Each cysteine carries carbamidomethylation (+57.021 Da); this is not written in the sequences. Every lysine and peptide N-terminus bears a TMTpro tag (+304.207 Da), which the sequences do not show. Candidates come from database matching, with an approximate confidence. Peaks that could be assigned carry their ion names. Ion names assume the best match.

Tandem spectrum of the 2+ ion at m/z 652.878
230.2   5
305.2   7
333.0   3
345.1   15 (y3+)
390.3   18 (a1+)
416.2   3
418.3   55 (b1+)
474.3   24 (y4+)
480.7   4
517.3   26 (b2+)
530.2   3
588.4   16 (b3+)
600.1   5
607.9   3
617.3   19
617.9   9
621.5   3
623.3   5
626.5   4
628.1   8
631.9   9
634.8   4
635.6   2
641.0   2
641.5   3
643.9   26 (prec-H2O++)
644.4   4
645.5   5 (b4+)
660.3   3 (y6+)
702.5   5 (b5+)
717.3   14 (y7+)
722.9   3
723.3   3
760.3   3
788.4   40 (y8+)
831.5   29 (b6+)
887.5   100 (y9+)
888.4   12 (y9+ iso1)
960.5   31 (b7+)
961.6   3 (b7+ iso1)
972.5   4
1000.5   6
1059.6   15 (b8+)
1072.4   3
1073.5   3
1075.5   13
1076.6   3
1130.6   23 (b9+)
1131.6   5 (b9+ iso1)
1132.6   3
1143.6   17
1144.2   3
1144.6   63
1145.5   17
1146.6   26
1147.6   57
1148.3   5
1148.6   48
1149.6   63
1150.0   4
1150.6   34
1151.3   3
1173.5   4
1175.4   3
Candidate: IVAGGEEVAR
Posterior probability: 99%
Mods: only the fixed ones
Chemical formula: C50[13C]7H98N14[15N]2O18
Theoretical neutral mass: 1303.7421 Da
Share of listed intensity explained: 48%
Protein: DUF124 domain-containing protein (KY5_5316, A0A291QFS8)
Residues: 116-125
Protein's organism: Streptomyces formicae

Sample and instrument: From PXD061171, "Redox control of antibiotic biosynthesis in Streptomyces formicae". Species sampled: Streptomyces formicae. The study examines how the formicamycin biosynthetic gene cluster in Streptomyces formicae is regulated by its pathway-specific regulators, including the redox-sensitive MarR-family repressor ForJ. Whole-cell proteomics compared wild type with a forJ deletion mutant grown on solid medium, using TMT16plex multiplexing with high-pH reversed-phase fractionation. Peptides were produced with trypsin as the protease. The mass spectrometer used was Orbitrap Eclipse, with CID as the fragmentation method. MS2 resolution: low (0.5 m/z tolerance).